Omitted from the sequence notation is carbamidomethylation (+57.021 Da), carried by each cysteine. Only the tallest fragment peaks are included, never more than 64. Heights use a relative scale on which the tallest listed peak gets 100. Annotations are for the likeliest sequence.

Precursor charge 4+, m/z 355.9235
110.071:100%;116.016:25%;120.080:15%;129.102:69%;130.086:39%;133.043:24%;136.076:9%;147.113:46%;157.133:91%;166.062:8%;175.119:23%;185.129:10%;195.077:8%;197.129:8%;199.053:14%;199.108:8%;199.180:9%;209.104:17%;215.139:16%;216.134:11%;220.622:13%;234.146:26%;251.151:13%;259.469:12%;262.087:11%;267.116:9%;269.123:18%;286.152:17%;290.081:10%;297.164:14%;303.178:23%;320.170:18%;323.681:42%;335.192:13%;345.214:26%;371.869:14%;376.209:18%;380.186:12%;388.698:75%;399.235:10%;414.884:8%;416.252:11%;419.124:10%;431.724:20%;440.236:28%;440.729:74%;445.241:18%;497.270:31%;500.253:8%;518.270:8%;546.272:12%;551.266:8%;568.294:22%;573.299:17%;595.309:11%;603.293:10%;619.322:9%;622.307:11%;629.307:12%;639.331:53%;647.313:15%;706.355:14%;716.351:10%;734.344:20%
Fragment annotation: 110.07 (imm H) | 133.04 (a1) | 175.12 (y1) | 220.62 (y3²⁺) | 259.47 (y6³⁺) | 262.09 (a2) | 286.15 (y2-NH3) | 290.08 (b2) | 297.16 (y7³⁺) | 303.18 (y2) | 320.17 (y5²⁺) | 380.19 (y6-NH3²⁺) | 388.70 (y6²⁺) | 419.12 (b3) | 440.24 (y3) | 445.24 (y7²⁺) | 551.27 (y4-NH3) | 568.29 (y4) | 622.31 (y5-NH3) | 639.33 (y5)
Putative peptide: CEELLHAQHQR, 0.99
Mods: only the fixed ones | Chemical formula: C58H93N21O19S | Precursor mass error: -2.0 ppm | Cleavages seen: 9 of 10 | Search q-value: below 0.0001 | Protein: Coiled-coil domain-containing protein 91 (Ccdc91, Q9D8L5) | Protein positions: 248-258 | Taxon: Mus musculus

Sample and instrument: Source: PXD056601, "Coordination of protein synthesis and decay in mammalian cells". Origin (species): Mus musculus. Cleavage enzyme: trypsin. Spectra from Orbitrap Exploris 480, fragmentation method HCD.